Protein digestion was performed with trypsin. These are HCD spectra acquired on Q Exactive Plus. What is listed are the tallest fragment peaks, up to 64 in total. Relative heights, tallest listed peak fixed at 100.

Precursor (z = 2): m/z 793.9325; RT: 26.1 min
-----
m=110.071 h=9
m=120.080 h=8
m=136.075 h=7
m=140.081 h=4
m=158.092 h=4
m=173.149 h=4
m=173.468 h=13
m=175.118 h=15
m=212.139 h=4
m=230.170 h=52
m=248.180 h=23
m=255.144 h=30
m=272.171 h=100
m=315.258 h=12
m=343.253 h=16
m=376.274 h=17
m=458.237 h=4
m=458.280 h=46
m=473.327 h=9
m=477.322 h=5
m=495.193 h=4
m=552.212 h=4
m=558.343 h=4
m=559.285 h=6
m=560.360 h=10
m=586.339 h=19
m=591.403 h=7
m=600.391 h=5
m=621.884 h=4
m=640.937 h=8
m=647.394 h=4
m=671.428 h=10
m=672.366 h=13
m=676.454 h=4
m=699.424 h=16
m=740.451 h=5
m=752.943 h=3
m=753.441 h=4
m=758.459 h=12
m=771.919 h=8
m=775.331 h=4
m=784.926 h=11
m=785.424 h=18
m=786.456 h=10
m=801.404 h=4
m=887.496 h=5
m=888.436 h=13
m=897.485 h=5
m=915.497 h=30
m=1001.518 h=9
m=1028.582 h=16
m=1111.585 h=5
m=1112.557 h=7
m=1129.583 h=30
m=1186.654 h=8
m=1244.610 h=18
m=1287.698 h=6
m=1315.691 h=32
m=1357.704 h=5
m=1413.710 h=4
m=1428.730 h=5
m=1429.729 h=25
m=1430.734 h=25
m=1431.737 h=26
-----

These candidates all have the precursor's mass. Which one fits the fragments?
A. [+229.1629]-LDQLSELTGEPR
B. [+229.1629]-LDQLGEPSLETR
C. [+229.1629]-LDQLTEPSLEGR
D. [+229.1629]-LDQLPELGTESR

A fits best. Series b and y, matched ions: 19 for A, 9 for B, 9 for C and 9 for D.

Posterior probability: 99%
Ion assignments:
m/z 158.092: y1-NH3
m/z 175.118: y1
m/z 230.170: whole tag
m/z 255.144: y2-NH3
m/z 272.171: y2
m/z 315.258: a1
m/z 343.253: b1
m/z 458.237: y4
m/z 458.280: b2
m/z 558.343: a3
m/z 559.285: y5
m/z 586.339: b3
m/z 671.428: a4
m/z 672.366: y6
m/z 699.424: b4
m/z 758.459: a5
m/z 784.926: precursor-H2O^2+
m/z 785.424: precursor-NH3^2+
m/z 786.456: b5
m/z 801.404: y7
m/z 888.436: y8
m/z 897.485: b6-H2O
m/z 915.497: b6
m/z 1001.518: y9
m/z 1028.582: b7
m/z 1112.557: y10-NH3
m/z 1129.583: y10
m/z 1186.654: b9
m/z 1244.610: y11
m/z 1287.698: a10
m/z 1315.691: b10